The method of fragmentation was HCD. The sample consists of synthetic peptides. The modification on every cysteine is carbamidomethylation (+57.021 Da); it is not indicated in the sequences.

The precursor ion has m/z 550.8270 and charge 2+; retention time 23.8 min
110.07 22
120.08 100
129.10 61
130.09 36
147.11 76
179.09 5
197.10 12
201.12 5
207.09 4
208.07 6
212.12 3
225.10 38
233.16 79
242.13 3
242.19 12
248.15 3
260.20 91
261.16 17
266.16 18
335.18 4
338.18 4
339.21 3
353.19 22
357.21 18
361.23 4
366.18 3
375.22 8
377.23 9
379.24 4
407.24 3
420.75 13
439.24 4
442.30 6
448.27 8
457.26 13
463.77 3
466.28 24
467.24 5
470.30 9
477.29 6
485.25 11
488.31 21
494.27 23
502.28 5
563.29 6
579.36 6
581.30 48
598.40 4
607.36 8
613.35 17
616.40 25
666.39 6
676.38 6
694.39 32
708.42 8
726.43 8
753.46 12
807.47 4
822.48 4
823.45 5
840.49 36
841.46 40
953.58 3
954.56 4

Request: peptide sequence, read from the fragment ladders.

The 2+ precursor ion, m/z 550.8270, has neutral mass 1099.639 Da.

In the y series, reading runs from the C-terminus and begins at water plus a proton (19.018):
y1 147.11: +128.09 = K
y2 260.20: +113.09 = L/I
y3 375.22: +115.02 = D
y4 488.31: +113.09 = L/I
y5 616.40: +128.09 = K
y6 753.46: +137.06 = H
y7 840.49: +87.03 = S
y8 953.58: +113.09 = L/I
Delta (MH+ - last y): 147.07 = F

b ladder (N-terminus first), start = proton (1.007):
b2 261.16: +260.15 = a gap, perhaps F + L/I
b4 485.25: +224.09 = a gap, perhaps H + S
b5 613.35: +128.10 = K
b6 726.43: +113.08 = L/I
b7 841.46: +115.03 = D
(MH+ - H2O) less the final b ion: 241.18 = a gap, perhaps K + L/I

The match is the peptide FLSHKLDIK. Its calculated mass is 1099.639 Da. Telling L from I takes more than these masses.

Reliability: 99%
Explained peaks:
147.11,y(1)
260.20,y(2)
375.22,y(3)
488.31,y(4)
616.40,y(5)
753.46,y(6)
377.23,y(6)²⁺
840.49,y(7)
420.75,y(7)²⁺
953.58,y(8)
477.29,y(8)²⁺
261.16,b(2)
485.25,b(4)
613.35,b(5)
726.43,b(6)
841.46,b(7)
129.10,y(1)-H2O
130.09,y(1)-NH3
242.19,y(2)-H2O
357.21,y(3)-H2O
470.30,y(4)-H2O
822.48,y(7)-H2O
467.24,b(4)-H2O
708.42,b(6)-H2O
823.45,b(7)-H2O
233.16,a(2)
457.26,a(4)
197.10,int. SH-CO
201.12,int. LS
207.09,int. SH-H2O
225.10,int. SH
266.16,int. HK
335.18,int. SHK-H2O
338.18,int. LSH
353.19,int. SHK
379.24,int. HKL
466.28,int. LSHK
494.27,int. HKLD
110.07,Imm-H
120.08,Imm-F